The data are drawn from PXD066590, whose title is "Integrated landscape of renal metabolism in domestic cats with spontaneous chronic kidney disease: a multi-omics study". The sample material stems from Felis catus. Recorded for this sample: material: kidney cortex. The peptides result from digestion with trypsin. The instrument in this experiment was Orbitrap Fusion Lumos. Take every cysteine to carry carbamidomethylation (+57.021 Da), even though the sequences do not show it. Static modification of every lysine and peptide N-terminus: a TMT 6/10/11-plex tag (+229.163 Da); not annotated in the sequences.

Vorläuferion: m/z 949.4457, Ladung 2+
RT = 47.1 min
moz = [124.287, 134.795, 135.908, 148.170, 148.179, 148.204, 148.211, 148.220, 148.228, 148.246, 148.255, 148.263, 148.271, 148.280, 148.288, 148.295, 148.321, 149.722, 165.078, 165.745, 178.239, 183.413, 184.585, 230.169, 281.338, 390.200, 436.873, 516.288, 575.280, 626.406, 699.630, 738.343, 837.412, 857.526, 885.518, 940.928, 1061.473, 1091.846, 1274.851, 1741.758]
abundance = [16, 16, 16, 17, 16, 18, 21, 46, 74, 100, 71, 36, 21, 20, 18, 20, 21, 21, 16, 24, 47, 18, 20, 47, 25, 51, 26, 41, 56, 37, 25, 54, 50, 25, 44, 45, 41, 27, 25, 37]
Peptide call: CANYVNGNMENAVGR - fairly confident
Elemental formula: C74[13C]4H125N24[15N]O26S2 | Calculated mass: 1896.8774 Da | Precursor error: -0.3 ppm | Explained intensity: 29% | Bonds covered: 5 of 14 | Protein: Neprilysin (MME, A0ABI7WS94) | Protein positions: 410-424 | Protein's organism: Felis catus | Order taken from the database: A2-N3, N6-E10, N11-R15
Fragment ions: 230.169 cleaved tag, 390.200 b1+, 516.288 y5+, 575.280 b3+, 738.343 b4+, 837.412 b5+, 940.928 precursor-NH3++, 1061.473 y10+